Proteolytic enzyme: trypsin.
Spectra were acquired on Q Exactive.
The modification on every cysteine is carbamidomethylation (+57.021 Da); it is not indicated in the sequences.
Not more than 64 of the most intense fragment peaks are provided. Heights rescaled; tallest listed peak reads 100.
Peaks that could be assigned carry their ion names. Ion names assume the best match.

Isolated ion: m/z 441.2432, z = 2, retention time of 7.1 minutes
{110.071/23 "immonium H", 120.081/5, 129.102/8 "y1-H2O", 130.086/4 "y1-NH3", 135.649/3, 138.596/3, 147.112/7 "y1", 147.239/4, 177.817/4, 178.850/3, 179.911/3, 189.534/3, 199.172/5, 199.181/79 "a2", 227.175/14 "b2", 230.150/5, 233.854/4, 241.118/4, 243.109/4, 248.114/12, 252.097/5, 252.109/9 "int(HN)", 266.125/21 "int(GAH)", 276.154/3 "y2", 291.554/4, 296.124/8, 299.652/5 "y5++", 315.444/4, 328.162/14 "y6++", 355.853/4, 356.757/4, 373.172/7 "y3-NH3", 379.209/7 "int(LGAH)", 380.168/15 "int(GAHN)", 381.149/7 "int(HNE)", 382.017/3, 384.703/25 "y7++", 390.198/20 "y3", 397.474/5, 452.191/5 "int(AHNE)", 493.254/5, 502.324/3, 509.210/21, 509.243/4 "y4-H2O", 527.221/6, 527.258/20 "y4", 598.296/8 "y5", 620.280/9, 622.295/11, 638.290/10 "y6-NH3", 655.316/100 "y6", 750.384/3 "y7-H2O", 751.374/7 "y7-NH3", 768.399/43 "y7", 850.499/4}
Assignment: ILGAHNEK (firm)
Monoisotopic mass: 880.4767 Da; Mass error: -5.5 ppm; Backbone bonds with an ion: 7 of 7; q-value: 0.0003; Neutral mass: 880.472 Da; Order taken from the database: none